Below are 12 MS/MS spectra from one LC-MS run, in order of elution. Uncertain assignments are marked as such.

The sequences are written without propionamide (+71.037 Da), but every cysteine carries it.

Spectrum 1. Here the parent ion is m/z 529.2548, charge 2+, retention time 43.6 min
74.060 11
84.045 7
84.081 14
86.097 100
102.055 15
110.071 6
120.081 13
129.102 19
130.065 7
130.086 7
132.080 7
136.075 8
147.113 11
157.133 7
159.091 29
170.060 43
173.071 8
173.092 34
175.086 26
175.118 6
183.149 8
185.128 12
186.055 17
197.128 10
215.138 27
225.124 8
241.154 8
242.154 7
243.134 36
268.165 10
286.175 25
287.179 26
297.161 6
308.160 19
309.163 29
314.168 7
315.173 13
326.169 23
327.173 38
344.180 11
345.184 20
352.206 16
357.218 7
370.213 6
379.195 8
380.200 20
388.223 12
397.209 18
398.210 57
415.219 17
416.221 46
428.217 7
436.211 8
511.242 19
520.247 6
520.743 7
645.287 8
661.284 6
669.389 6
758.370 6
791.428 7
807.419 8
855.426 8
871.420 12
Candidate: WPLYM[+31.9898]STK, 0.40; else other, 0.60
Measured neutral mass: 1056.495 Da
Assigned peaks:
74.060 → T immonium
84.081 → K-NH3 immonium
86.097 → L/I immonium
129.102 → y1-H2O+
130.086 → y1-NH3+
136.075 → Y immonium
147.113 → y1+
159.091 → W immonium
436.211 → y7++
520.247 → precursor-H2O++
520.743 → precursor-NH3++
661.284 → y5+
871.420 → y7+

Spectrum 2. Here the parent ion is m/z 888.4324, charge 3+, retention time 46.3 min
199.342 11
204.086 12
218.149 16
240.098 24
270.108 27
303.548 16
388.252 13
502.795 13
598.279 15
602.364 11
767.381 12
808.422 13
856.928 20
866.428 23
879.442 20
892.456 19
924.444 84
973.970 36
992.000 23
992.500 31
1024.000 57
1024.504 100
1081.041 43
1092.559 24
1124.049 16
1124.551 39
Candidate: GTEQSITVAQDEGIRPN[+0.9840]TTM[+15.9949]EGLAK, 0.85; else other, 0.15
Modifications: deamidation on N17 and oxidation on M20
Molecular formula: C109H183N31O44S
Mass error: -0.1 ppm
From protein: Acetyl-CoA acyltransferase 1 (ACAA1, Q3ZC41)
Location: 235-259
Measured neutral mass: 2662.275 Da
Assigned peaks:
218.149 → y2+
270.108 → b3-H2O+
388.252 → y4+
598.279 → b6-H2O+
767.381 → y14++
866.428 → y8+
924.444 → y17++
973.970 → y18++
992.500 → y19-CH4SO++
1024.504 → y19++
1081.041 → y20++
1092.559 → y21-CH4SO++
1124.551 → y21++

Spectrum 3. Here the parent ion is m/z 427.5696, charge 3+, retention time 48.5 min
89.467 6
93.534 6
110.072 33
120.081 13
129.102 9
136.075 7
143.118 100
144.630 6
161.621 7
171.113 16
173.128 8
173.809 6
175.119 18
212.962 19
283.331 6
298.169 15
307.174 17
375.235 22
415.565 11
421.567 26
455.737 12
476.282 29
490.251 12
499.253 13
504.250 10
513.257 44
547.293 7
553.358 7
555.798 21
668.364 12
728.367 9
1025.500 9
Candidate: GLLSS[-18.0106]LDHTSIR, 0.75; else GLLS[-18.0106]SLDHTSIR, 0.05; else other, 0.20
From protein: Cytochrome c1, heme protein, mitochondrial (CYC1, P00125)
Location: 100-111
Measured neutral mass: 1279.687 Da
Assigned peaks (best match):
110.072 → H immonium
143.118 → a2+
171.113 → b2+
175.119 → y1+
298.169 → y5-H2O++
307.174 → y5++
375.235 → y3+
421.567 → precursor-H2O+++
455.737 → y8++
476.282 → y4+
490.251 → y9-H2O++
499.253 → y9++
555.798 → y10++
668.364 → b7+
728.367 → y6+

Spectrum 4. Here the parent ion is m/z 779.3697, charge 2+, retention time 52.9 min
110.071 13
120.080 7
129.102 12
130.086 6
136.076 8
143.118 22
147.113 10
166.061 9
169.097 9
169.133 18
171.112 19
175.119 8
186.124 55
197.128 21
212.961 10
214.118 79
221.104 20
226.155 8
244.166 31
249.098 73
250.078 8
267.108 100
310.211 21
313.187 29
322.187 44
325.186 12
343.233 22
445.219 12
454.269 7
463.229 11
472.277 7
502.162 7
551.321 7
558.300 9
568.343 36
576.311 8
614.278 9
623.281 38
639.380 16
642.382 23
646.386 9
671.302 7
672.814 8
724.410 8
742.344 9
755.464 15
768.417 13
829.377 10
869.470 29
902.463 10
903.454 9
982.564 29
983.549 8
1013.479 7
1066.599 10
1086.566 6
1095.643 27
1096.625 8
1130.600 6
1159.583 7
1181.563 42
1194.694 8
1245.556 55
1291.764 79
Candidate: NVVPATM[+15.9949]SASFDFR, 0.99
Modifications: oxidation on M7
Molecular formula: C68H104N18O22S
Mass error: -2.9 ppm
From protein: N-acyl-aliphatic-L-amino acid amidohydrolase (ACY1, F1MR63)
Location: 280-293
Measured neutral mass: 1556.725 Da
Assigned peaks:
120.080 → F immonium
175.119 → y1+
186.124 → a2+
214.118 → b2+
313.187 → b3+
322.187 → y2+
614.278 → y11-H2O++
623.281 → y11++
672.814 → y12++
742.344 → y6+
829.377 → y7+
1181.563 → y11-CH4SO+
1245.556 → y11+

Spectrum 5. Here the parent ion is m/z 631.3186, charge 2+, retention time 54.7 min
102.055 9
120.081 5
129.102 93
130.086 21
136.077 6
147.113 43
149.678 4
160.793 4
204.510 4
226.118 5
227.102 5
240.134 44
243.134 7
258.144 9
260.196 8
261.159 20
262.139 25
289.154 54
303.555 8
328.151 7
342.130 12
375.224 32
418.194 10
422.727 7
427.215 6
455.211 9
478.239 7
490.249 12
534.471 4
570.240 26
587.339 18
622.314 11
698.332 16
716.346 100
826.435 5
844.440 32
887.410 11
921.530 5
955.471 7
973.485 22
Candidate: [+27.9949]-FIEKPEDLDK, 0.85; else other, 0.15
Modifications: formylation on the N-terminus
Molecular formula: C57H88N12O20
Mass error: -0.9 ppm
From protein: Glutathione S-transferase A1 (GSTA1, Q28035)
Location: 34-43
Measured neutral mass: 1260.623 Da
Assigned peaks:
102.055 → E immonium
120.081 → F immonium
129.102 → y1-H2O+
130.086 → y1-NH3+
147.113 → y1+
227.102 → int(PE)
240.134 → int(EK-H2O)
243.134 → int(IE)
258.144 → int(EK)
261.159 → a2+
262.139 → y2+
289.154 → b2+
342.130 → int(PED)
375.224 → y3+
418.194 → b3+
422.727 → y7++
455.211 → int(PEDL)
478.239 → y8-H2O++
490.249 → y4+
570.240 → int(PEDLD)
622.314 → precursor-H2O++
698.332 → y6-H2O+
716.346 → y6+
826.435 → y7-H2O+
844.440 → y7+
887.410 → b7+
955.471 → y8-H2O+
973.485 → y8+

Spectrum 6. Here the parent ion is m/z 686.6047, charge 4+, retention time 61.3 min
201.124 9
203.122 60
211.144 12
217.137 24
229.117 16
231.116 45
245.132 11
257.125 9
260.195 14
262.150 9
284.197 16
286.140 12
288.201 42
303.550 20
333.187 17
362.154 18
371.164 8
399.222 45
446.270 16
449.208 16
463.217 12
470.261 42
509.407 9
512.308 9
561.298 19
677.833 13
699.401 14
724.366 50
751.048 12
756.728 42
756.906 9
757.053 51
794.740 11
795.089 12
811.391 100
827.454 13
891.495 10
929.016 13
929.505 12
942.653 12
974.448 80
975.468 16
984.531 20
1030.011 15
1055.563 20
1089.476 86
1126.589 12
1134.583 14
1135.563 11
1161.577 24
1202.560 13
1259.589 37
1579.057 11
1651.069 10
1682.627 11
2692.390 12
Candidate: VMMLPLSTIEDKEAEEVQTKPPEK at M+1, 0.90
Modifications: none
Molecular formula: C119H200N28O41S2
From protein: Artiodactyl-specific sub-telomeric protein (LOC508098, B3VNC2)
Location: 110-133
Measured neutral mass: 2742.390 Da (M+1 peak)
Assigned peaks:
203.122 → a2+
231.116 → b2+
362.154 → b3+
399.222 → int(PLST)
470.261 → y4+
512.308 → int(PLSTI)
699.401 → y6+
724.366 → y19+++
756.728 → y20+++
756.906 → y13++
827.454 → y7+
1055.563 → y9+
1134.583 → y20++

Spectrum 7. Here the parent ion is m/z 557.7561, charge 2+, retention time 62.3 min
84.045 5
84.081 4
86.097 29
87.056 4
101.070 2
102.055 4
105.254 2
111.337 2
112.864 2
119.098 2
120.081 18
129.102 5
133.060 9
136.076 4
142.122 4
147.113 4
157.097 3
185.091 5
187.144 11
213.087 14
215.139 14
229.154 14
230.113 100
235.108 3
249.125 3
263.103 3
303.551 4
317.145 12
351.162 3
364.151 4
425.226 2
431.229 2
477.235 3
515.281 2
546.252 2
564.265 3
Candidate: LTFDSSFSPN, 0.99
Modifications: none
Molecular formula: C50H71N11O18
Mass error: -0.2 ppm
From protein: Non-selective voltage-gated ion channel VDAC1 (VDAC1, P45879)
Location: 97-106
Measured neutral mass: 1113.498 Da
Assigned peaks:
86.097 → L/I immonium
87.056 → N immonium
120.081 → F immonium
133.060 → y1+
157.097 → int(SP-CO)
185.091 → int(SP)
187.144 → a2+
213.087 → y2-NH3+
215.139 → b2+
230.113 → y2+
235.108 → int(SF)
249.125 → int(TF)
263.103 → int(FD)
317.145 → y3+
364.151 → int(TFD)
477.235 → b4+
546.252 → b5-H2O+
564.265 → b5+

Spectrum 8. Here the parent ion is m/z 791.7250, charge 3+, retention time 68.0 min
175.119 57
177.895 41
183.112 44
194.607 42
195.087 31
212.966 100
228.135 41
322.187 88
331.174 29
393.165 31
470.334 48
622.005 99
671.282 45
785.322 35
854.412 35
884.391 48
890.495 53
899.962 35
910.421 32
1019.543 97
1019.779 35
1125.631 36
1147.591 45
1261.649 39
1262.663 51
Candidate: GHLESM[+15.9949]NVNLNQEDLNLLFR at M+1, 0.90
Modifications: oxidation on M6
Molecular formula: C101H162N30O34S
From protein: Vacuolar protein sorting 13 homolog C (VPS13C, E1BPX1)
Location: 1346-1365
Measured neutral mass: 2372.153 Da (M+1 peak)
Assigned peaks:
175.119 → y1+
195.087 → b2+
228.135 → int(NL)
322.187 → y2+
393.165 → b7++
671.282 → b6+
785.322 → b7+
884.391 → b8+
890.495 → y7+
1019.543 → y8+
1147.591 → y9+
1261.649 → y10+
1262.663 → y10+ isotope

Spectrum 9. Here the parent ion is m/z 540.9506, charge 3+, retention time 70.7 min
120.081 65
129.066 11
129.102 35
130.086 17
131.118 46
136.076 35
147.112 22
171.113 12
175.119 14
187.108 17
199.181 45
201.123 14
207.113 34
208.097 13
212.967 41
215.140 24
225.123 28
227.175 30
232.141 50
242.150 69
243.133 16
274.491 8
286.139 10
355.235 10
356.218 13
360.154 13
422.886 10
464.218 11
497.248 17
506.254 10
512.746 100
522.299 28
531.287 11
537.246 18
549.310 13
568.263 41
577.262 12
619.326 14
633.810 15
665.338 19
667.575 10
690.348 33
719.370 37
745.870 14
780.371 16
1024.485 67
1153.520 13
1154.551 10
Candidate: LQLLEPFDKW[+3.9949]DGR, 0.90
Modifications: oxidation to kynurenine on W10
Molecular formula: C74H113N19O22
Mass error: -0.5 ppm
From protein: Aconitate hydratase, mitochondrial (ACO2, P20004)
Location: 565-577
Measured neutral mass: 1619.830 Da
Assigned peaks:
120.081 → F immonium
175.119 → y1+
199.181 → int(LL-CO)
215.140 → int(LE-CO)
225.123 → b2-NH3+
227.175 → int(LL)
232.141 → y2+
242.150 → b2+
243.133 → int(LE)
355.235 → b3+
356.218 → int(LLE)
360.154 → int(PFD)
464.218 → y7++
512.746 → y8++
537.246 → y4+
568.263 → y9-H2O++
577.262 → y9++
633.810 → y10++
665.338 → y5+
690.348 → y11++
745.870 → y12-NH3++
780.371 → y6+
1024.485 → y8+
1153.520 → y9+

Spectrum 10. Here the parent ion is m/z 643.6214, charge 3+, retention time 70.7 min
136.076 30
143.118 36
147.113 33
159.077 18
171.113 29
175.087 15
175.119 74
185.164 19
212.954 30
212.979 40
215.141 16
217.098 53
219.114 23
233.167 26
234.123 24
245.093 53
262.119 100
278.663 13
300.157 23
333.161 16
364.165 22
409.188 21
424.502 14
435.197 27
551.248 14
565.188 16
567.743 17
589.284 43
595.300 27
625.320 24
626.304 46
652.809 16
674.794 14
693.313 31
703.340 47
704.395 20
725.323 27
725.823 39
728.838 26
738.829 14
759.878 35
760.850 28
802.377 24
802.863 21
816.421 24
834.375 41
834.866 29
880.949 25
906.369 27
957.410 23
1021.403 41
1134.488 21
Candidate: FNFATDVIDHW[+31.9898]AGM[+15.9949]EK, 0.85; else other, 0.15
Modifications: dioxidation on W11 and oxidation on M14
Molecular formula: C86H121N21O28S
Mass error: +0.7 ppm
Measured neutral mass: 1927.842 Da
Assigned peaks:
147.113 → y1+
234.123 → a2+
245.093 → b2-NH3+
262.119 → b2+
409.188 → b3+
551.248 → y5+
567.743 → y9++
674.794 → y11++
725.323 → b12++
725.823 → b12++ isotope
802.377 → y14-CH4SO++
834.375 → y14++
906.369 → y7+
957.410 → y8-CH4SO+
1021.403 → y8+
1134.488 → y9+

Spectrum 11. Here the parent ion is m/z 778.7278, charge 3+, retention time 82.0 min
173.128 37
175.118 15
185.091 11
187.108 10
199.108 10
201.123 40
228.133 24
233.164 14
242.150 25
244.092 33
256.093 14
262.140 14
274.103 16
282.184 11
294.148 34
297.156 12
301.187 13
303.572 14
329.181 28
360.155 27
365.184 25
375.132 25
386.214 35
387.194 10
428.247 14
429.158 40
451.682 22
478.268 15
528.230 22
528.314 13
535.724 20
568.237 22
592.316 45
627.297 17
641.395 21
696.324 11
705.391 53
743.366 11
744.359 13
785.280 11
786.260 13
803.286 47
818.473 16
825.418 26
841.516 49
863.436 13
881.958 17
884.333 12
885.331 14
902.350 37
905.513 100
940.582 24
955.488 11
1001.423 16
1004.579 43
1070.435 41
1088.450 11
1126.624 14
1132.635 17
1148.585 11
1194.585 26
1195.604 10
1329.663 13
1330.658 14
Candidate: QDMPSEDVVSLQVSLINLAM[+15.9949]K at M+1, 0.99
Modifications: oxidation on M20
Molecular formula: C99H169N25O35S2
From protein: Vacuolar protein sorting-associated protein 35 (VPS35, Q2HJG5)
Location: 340-360
Measured neutral mass: 2333.162 Da (M+1 peak)
Assigned peaks:
173.128 → int(SL-CO)
185.091 → int(PS)
187.108 → int(VS)
201.123 → int(SL)
228.133 → int(QV)
242.150 → int(LQ)
244.092 → b2+
294.148 → y2+
301.187 → y3-CH4SO+
329.181 → int(SLQ)
365.184 → y3+
375.132 → b3+
428.247 → int(VSLQ)
429.158 → int(PSED)
478.268 → y4+
528.230 → int(PSEDV)
528.314 → y5-CH4SO+
592.316 → y5+
627.297 → int(PSEDVV)
641.395 → y6-CH4SO+
705.391 → y6+
785.280 → b7-H2O+
786.260 → b7-NH3+
803.286 → b7+
818.473 → y7+
841.516 → y8-CH4SO+
884.333 → b8-H2O+
885.331 → b8-NH3+
902.350 → b8+
905.513 → y8+
940.582 → y9-CH4SO+
1001.423 → b9+
1004.579 → y9+
1070.435 → b10-H2O+
1088.450 → b10+
1132.635 → y10+

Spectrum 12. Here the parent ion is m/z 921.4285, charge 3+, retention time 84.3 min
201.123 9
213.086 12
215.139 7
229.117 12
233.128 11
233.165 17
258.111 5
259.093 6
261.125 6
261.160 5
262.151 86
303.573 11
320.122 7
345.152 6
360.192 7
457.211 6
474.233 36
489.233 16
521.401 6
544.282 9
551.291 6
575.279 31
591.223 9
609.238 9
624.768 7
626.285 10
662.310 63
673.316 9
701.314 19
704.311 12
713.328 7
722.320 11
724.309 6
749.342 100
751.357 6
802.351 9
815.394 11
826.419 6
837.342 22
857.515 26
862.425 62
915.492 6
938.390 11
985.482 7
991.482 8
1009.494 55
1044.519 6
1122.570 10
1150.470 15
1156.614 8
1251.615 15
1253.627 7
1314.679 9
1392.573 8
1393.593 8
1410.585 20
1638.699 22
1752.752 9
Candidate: GTFGDMLDTPDPYVELFISSTPDSR at M+2, 0.99
Modifications: none
Molecular formula: C122H182N28O43S
From protein: Cytosolic phospholipase A2 (PLA2G4A, A4IFJ5)
Location: 33-57
Measured neutral mass: 2761.264 Da (M+2 peak)
Assigned peaks:
201.123 → int(IS)
213.086 → int(PD)
229.117 → int(LD)
233.128 → int(PY-CO)
233.165 → int(LF-CO)
261.125 → int(PY)
261.160 → int(LF)
262.151 → y2+
320.122 → int(FGD)
345.152 → b4-H2O+
360.192 → int(PYV)
474.233 → y4+
489.233 → int(PYVE)
575.279 → y5+
591.223 → b6-H2O+
609.238 → b6+
662.310 → y6+
701.314 → int(PDPYVE)
704.311 → b7-H2O+
722.320 → b7+
749.342 → y7+
837.342 → b8+
862.425 → y8+
938.390 → b9+
991.482 → y9-H2O+
1009.494 → y9+
1122.570 → y10+
1150.470 → b11+
1251.615 → y11+
1392.573 → b13-H2O+
1410.585 → b13+
1638.699 → b15+

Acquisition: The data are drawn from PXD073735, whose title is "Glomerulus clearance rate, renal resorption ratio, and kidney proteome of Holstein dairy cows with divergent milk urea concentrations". Organism: Bos taurus. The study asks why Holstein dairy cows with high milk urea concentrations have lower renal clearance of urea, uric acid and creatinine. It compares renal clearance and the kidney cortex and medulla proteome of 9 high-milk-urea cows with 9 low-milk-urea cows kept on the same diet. The sample: strain: German Holstein; material: kidney cortex and medulla; medium: total mixed ration, 15% crude protein. Protease: trypsin. For these measurements the instrument was Q Exactive HF.